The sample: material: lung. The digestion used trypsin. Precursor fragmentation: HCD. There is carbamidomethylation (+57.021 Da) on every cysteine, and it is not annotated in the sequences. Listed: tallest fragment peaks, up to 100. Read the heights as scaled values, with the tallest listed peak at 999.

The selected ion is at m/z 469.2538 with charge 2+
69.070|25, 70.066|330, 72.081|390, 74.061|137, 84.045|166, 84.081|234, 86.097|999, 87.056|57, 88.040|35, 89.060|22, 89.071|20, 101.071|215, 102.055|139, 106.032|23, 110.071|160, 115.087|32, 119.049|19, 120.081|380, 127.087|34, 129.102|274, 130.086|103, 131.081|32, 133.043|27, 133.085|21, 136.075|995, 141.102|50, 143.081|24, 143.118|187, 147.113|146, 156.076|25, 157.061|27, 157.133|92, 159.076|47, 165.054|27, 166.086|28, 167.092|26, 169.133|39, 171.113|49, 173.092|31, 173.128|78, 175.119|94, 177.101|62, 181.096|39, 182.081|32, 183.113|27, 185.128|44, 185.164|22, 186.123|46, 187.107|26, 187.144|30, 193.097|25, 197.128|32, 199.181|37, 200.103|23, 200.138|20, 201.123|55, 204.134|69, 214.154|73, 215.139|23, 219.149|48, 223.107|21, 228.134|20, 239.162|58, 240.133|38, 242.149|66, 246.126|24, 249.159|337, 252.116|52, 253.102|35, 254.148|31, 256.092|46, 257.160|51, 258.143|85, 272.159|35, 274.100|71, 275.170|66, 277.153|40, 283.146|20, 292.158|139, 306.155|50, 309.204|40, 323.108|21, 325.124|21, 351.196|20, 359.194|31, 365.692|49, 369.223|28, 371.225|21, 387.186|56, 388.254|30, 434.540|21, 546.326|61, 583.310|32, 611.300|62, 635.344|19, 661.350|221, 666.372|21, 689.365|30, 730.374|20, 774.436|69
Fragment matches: 147.113 is y1; 275.170 is y2; 388.254 is y3; 546.326 is y5; 661.350 is y6; 774.436 is y7; 277.153 is b2; 129.102 is y1-H2O; 130.086 is y1-NH3; 257.160 is y2-H2O; 258.143 is y2-NH3; 371.225 is y3-NH3; 249.159 is a2; 254.148 is int. SAL-H2O; 272.159 is int. SAL; 387.186 is int. LDSA; 84.045 is Imm-Q-NH3; 84.081 is Imm-K-NH3; 86.097 is Imm-L/I; 88.040 is Imm-D; 101.071 is Imm-Q; 136.075 is Imm-Y
Candidates, best first:
1) YLDSALQK	98%
Modified residues: none | Molecular formula: C42H68N10O14 | Bonds covered: 6 of 7 | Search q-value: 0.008 | Measured neutral mass: 936.493 Da | Order taken from the database: S4-A5